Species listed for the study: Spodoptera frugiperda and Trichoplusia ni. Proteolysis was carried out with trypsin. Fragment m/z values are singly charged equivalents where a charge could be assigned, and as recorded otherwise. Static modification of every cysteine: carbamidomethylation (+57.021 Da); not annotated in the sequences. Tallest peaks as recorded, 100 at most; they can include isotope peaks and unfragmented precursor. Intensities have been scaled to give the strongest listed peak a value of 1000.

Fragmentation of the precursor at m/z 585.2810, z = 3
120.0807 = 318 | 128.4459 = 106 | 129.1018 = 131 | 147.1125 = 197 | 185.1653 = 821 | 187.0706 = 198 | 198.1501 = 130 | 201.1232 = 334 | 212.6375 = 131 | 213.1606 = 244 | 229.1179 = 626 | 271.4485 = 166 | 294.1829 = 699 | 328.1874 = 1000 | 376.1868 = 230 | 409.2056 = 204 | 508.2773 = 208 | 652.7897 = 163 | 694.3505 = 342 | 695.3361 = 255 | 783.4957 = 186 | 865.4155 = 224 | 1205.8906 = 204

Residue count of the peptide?
Length: 16 residues.

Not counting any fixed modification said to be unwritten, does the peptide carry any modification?
No modification to report.

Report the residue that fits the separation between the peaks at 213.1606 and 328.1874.
The observed gap, 115.0268, agrees with the residue mass of aspartate (D), 115.0269.

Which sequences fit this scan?
VIDIFDADGNGEVDFK (confidence 0.99)

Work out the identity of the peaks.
[(120.0807, "immonium F"), (129.1018, "y1-18"), (147.1125, "y1"), (185.1653, "a2"), (187.0706, "int(DA)"), (201.1232, "int(ID-28)"), (213.1606, "b2"), (229.1179, "int(ID)"), (294.1829, "y2"), (328.1874, "b3"), (376.1868, "int(DIF)"), (409.2056, "y3"), (508.2773, "y4"), (694.3505, "y6"), (865.4155, "y8")]